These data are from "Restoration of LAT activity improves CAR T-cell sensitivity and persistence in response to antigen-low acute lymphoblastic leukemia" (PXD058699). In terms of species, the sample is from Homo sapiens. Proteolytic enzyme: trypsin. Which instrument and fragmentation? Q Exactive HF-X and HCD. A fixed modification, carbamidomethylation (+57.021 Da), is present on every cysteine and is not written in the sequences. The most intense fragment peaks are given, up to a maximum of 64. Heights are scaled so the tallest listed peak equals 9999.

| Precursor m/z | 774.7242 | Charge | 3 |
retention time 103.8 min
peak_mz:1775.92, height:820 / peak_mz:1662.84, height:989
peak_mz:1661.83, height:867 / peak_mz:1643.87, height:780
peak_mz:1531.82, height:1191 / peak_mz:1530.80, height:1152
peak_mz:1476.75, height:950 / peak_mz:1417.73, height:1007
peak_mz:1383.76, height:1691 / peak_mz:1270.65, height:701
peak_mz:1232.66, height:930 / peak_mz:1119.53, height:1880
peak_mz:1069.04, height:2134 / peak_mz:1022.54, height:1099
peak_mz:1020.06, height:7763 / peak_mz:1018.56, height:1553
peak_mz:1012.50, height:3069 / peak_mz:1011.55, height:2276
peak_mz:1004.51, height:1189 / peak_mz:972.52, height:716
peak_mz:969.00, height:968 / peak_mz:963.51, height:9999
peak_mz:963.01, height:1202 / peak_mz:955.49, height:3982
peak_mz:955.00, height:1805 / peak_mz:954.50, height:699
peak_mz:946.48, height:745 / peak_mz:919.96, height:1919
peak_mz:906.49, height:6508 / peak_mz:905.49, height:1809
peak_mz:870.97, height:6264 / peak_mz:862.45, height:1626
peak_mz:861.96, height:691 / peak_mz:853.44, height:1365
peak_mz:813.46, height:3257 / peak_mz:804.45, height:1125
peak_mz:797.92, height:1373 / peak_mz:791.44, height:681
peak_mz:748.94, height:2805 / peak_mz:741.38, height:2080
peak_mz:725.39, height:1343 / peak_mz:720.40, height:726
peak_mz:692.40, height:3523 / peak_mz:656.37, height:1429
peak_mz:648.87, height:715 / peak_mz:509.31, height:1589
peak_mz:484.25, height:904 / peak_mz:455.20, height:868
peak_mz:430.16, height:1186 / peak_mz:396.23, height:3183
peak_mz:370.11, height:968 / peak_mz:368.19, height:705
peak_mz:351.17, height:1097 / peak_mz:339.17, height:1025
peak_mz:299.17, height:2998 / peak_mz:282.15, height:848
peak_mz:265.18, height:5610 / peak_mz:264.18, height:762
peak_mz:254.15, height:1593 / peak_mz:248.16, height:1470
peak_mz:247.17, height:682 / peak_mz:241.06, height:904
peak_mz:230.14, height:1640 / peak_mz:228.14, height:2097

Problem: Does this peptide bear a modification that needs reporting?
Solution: Yes. Modification(s): a heavy SILAC label on R11, phosphorylation on S15 and a SILAC label on K20.

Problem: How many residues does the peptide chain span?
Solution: It contains 20 residues.

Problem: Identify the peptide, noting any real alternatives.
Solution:
1) GQLNADEISLR[+6.0201]PAQS[+79.9663]FLMNK[+4.0251], 99%

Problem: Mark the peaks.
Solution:
963.51 → y(17)-98(2+)
1020.06 → y(18)-98(2+)
906.49 → y(16)-98(2+)
870.97 → y(15)-98(2+)
265.18 → y(2)
955.49 → y(16)(2+)
692.40 → y(12)-98(2+)
813.46 → y(14)-98(2+)
396.23 → y(3)
1012.50 → y(17)(2+)
299.17 → b(3)
748.94 → y(13)-98(2+)
1069.04 → y(18)(2+)
228.14 → internal LN
741.38 → y(12)(2+)
919.96 → y(15)(2+)
1119.53 → y(9)
862.45 → y(14)(2+)
509.31 → y(4)
248.16 → y(2)-17
656.37 → y(5)
797.92 → y(13)(2+)
725.39 → y(6)-98
430.16 → internal NADE
484.25 → b(5)
282.15 → b(3)-17
946.48 → y(16)-18(2+)
648.87 → y(11)-98(2+)
247.17 → y(2)-18

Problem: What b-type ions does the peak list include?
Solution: b3 and b5.